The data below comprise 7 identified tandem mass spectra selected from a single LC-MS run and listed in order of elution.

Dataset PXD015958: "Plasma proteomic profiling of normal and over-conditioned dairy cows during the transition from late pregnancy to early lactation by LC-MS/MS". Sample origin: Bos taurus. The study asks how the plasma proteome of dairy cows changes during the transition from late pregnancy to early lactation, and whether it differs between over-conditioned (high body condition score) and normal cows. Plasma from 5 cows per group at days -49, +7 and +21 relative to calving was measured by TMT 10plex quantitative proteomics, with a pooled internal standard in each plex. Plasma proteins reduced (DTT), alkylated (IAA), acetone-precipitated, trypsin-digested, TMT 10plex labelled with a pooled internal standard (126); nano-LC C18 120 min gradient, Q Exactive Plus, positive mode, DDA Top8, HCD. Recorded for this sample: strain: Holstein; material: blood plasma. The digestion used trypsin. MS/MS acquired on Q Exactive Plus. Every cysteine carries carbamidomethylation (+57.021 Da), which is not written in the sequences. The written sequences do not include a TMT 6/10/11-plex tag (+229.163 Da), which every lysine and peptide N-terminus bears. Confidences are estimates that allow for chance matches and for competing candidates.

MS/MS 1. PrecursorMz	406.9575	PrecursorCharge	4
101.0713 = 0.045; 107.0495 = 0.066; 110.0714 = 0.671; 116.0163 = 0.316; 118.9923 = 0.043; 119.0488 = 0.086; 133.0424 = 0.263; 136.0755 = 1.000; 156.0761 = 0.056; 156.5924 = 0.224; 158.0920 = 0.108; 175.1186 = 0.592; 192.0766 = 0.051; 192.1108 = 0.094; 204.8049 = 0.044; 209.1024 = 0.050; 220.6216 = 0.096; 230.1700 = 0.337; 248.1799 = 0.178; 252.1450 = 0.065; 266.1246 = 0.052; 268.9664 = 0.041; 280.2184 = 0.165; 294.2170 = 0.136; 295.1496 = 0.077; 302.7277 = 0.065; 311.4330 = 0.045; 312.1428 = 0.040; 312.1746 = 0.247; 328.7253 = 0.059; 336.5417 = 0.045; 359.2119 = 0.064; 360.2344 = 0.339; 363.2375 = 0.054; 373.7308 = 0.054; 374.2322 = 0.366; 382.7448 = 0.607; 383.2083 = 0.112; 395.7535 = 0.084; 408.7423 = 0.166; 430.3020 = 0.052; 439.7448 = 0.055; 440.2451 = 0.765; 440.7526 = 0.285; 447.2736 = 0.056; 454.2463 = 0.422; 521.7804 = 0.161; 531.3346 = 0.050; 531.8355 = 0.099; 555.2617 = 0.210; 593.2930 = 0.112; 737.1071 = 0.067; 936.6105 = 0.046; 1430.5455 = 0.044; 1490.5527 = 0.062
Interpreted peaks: 136.08 Y immonium | 110.07 H immonium | 175.12 y1+ | 454.25 b3++ | 374.23 b2++ | 230.17 cleaved tag | 133.04 C(cam) immonium | 312.17 y2+ | 156.59 y2++ | 555.26 y5+ | 294.22 b1++ | 593.29 b5++ | 158.09 y1-NH3+ | 220.62 y4++ | 192.11 y3++ | 295.15 y2-NH3+ | 266.12 int. GAH | 209.10 int. AH
Sequence: KCCYDGAHR (firm)
Bonds covered: 8 of 8; Observed mass: 1623.801 Da

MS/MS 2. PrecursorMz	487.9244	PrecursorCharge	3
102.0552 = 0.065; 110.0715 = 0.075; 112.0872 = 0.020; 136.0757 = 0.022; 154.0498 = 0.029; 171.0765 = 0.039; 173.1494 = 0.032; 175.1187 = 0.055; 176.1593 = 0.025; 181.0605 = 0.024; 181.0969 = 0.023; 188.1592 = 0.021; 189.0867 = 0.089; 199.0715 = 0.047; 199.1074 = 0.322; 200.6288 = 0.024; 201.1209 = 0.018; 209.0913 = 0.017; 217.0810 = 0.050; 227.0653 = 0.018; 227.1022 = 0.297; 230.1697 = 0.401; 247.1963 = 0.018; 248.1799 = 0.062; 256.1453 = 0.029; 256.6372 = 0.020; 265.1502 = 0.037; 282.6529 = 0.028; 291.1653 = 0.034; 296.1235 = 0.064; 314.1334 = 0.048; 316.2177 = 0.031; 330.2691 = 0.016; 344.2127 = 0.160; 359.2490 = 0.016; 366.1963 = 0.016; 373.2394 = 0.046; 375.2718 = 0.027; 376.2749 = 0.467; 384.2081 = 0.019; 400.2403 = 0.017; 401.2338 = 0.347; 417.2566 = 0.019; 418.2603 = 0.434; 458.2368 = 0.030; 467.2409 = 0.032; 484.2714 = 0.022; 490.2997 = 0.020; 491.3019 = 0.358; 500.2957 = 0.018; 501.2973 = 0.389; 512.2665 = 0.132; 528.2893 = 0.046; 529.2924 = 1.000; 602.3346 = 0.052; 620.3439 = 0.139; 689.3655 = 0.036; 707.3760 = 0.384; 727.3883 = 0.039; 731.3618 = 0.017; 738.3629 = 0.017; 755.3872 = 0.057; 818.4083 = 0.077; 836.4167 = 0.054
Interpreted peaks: 529.29 b3+ | 376.27 y1+ | 230.17 cleaved tag | 501.30 a3+ | 707.38 y4+ | 491.30 y2+ | 401.23 b2+ | 199.11 int. PE-CO | 227.10 int. PE | 344.21 b1+ | 620.34 y3+ | 512.27 b3-NH3+ | 189.09 int. ES-CO | 818.41 y5-H2O+ | 102.06 E immonium | 296.12 int. PES-H2O | 755.39 b5+ | 836.42 y5+ | 602.33 y3-H2O+ | 217.08 int. ES | 314.13 int. PES | 199.07 int. ES-H2O | 373.24 a2+ | 727.39 a5+ | 689.37 y4-H2O+ | 467.24 y6++ | 316.22 a1+ | 458.24 y6-H2O++ | 384.21 b2-NH3+ | 209.09 int. PE-H2O | 738.36 b5-NH3+ | 359.25 y1-NH3+
Sequence: NGQPESEDK (firm)
Bonds covered: 8 of 8; Observed mass: 1460.751 Da

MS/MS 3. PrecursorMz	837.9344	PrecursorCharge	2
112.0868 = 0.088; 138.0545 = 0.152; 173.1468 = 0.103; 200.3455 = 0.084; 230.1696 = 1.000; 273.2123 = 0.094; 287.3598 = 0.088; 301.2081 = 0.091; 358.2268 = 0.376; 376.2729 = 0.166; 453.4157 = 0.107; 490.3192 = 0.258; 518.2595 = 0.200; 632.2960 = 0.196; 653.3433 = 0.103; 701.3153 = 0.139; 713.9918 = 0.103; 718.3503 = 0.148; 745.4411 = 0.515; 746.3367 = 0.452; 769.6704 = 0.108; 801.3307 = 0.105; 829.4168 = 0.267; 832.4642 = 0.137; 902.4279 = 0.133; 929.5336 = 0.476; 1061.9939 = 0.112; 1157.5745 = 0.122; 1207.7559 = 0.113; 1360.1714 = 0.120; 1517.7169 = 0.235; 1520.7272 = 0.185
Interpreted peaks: 230.17 cleaved tag | 745.44 y6+ | 929.53 y8+ | 746.34 b4+ | 358.23 b1+ | 829.42 precursor-NH3++ | 490.32 y3+ | 518.26 b2+ | 632.30 b3+ | 376.27 y1+ | 718.35 a4+ | 832.46 y7+
Sequence: QCNNPSPSAGGK (firm)
Bonds covered: 8 of 11; Species: Bos taurus; Observed mass: 1673.854 Da

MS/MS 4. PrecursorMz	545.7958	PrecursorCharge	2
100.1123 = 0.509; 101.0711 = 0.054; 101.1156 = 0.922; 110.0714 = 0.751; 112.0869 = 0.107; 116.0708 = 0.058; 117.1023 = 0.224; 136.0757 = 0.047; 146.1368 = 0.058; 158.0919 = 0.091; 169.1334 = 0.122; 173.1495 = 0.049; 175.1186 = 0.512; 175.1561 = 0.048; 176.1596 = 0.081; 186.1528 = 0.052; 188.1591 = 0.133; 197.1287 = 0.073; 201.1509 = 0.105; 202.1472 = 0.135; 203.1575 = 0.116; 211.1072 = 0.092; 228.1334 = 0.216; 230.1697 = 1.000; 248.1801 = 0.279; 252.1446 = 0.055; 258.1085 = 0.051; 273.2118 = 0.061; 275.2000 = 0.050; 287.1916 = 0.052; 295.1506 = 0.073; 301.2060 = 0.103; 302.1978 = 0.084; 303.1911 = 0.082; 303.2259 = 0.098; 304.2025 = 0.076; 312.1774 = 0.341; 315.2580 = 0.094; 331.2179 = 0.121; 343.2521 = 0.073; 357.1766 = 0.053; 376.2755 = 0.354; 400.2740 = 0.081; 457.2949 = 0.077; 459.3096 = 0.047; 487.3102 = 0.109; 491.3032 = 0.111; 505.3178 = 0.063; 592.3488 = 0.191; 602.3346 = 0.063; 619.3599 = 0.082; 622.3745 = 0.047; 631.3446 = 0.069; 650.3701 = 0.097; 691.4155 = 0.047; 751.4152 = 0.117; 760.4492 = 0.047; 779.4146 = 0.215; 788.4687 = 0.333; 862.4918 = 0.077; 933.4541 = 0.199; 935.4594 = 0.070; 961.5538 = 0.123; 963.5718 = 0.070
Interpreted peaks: 230.17 cleaved tag | 110.07 H immonium | 175.12 y1+ | 312.18 y2+ | 779.41 b5+ | 751.42 a5+ | 487.31 b3+ | 112.09 R-NH3 immonium | 650.37 b4+ | 315.26 a1+ | 158.09 y1-NH3+ | 400.27 b2+ | 295.15 y2-NH3+ | 343.25 b1+ | 136.08 Y immonium | 622.37 a4+ | 459.31 a3+
Sequence: LGSYEHR (firm)
Bonds covered: 6 of 6; Species: Bos taurus; Observed mass: 1089.577 Da

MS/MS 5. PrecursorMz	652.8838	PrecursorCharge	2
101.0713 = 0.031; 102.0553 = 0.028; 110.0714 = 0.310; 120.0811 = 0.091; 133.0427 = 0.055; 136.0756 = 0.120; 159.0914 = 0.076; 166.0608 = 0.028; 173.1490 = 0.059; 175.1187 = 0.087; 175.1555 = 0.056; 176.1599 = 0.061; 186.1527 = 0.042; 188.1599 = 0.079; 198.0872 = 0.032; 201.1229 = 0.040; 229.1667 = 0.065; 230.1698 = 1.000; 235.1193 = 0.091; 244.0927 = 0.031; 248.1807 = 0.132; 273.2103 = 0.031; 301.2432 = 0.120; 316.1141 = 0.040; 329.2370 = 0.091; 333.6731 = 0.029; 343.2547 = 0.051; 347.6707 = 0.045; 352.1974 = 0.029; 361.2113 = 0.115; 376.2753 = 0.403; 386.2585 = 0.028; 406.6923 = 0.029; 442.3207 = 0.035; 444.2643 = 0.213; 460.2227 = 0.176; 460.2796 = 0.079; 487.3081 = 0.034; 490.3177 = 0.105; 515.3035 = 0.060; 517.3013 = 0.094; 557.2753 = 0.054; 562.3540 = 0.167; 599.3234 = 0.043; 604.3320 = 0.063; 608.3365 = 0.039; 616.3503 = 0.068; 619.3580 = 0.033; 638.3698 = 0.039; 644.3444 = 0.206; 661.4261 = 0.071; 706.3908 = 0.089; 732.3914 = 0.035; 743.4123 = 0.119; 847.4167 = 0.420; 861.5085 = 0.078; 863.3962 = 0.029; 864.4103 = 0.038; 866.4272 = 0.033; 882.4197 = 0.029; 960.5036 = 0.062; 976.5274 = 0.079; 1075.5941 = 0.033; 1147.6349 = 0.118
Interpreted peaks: 230.17 cleaved tag | 376.28 y1+ | 444.26 b2+ | 644.34 b4+ | 562.35 y2+ | 301.24 a1+ | 743.41 b5+ | 329.24 b1+ | 976.53 y6+ | 861.51 y5+ | 159.09 W immonium | 661.43 y3+ | 616.35 a4+ | 515.30 b3+ | 316.11 int. DAE | 487.31 a3+ | 102.06 E immonium
Sequence: VDAEVWK (firm)
Bonds covered: 6 of 6; Observed mass: 1303.753 Da

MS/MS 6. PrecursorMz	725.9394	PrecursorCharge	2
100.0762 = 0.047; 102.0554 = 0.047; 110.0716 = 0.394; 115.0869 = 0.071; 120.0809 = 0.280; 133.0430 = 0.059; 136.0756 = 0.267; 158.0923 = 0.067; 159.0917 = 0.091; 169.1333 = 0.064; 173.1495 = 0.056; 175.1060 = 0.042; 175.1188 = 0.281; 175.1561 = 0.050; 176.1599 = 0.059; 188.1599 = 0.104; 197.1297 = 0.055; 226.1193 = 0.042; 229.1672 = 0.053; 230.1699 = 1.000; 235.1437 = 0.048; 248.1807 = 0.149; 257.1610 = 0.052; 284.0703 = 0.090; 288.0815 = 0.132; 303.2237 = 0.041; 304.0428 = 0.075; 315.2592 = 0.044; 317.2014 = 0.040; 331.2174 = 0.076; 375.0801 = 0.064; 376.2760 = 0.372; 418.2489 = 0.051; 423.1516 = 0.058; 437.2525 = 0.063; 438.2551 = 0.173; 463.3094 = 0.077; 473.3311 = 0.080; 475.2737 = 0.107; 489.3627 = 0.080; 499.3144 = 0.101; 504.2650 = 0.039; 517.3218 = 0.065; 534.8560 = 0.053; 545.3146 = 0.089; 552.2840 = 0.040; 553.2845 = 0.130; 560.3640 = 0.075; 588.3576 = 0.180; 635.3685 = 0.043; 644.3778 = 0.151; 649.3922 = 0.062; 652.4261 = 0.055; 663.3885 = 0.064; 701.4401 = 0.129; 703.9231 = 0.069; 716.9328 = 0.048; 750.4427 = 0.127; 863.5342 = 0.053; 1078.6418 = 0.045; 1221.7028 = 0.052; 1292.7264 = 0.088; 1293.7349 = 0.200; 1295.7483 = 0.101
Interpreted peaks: 230.17 cleaved tag | 376.28 y1+ | 588.36 b4+ | 701.44 b5+ | 750.44 y4+ | 475.27 b3+ | 489.36 y2+ | 331.22 b1+ | 560.36 a4+ | 517.32 y7++ | 649.39 y3+ | 133.04 C(cam) immonium | 863.53 y5+ | 418.25 b2+ | 716.93 precursor-H2O++ | 303.22 a1+
Sequence: TSGLITCLK (firm)
Bonds covered: 8 of 8; Species: Bos taurus; Observed mass: 1449.864 Da

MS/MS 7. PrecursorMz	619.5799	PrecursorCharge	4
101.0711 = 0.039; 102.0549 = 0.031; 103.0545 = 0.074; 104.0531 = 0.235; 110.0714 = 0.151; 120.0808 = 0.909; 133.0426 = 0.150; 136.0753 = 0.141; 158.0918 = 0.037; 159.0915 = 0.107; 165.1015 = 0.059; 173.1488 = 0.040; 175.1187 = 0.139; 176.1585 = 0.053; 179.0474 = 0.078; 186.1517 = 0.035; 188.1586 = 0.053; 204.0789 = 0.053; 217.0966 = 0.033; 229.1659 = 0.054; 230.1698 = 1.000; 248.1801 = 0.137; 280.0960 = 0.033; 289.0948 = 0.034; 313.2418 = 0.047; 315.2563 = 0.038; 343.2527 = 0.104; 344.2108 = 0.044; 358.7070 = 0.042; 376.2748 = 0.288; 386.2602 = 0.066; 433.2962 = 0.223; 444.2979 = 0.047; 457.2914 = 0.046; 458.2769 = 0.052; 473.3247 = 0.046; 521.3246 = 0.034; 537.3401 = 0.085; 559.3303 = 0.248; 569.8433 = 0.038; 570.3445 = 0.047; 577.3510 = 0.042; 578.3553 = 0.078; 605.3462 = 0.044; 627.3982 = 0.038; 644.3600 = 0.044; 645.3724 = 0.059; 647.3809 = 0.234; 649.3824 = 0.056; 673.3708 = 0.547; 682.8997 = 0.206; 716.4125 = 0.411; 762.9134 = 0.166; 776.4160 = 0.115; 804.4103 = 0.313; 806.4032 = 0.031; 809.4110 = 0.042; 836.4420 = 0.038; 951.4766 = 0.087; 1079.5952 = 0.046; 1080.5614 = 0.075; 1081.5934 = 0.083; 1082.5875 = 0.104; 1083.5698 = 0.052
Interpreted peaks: 230.17 cleaved tag | 120.08 F immonium | 673.37 b4+ | 716.41 y5+ | 804.41 b5+ | 376.27 y1+ | 559.33 b3+ | 104.05 M immonium | 647.38 y8++ | 433.30 y2+ | 682.90 y9++ | 762.91 y10++ | 133.04 C(cam) immonium | 136.08 Y immonium | 776.42 a5+ | 343.25 b1+ | 951.48 b6+ | 537.34 y6++ | 645.37 a4+ | 649.38 int. AGYK | 444.30 b2+ | 358.71 y5++ | 315.26 a1+ | 836.44 y11++ | 289.09 int. CAG | 521.32 int. YK | 102.05 E immonium
Sequence: ITDNMFCAGYKPGEGK (firm)
Bonds covered: 12 of 15; Species: Bos taurus; Observed mass: 2474.290 Da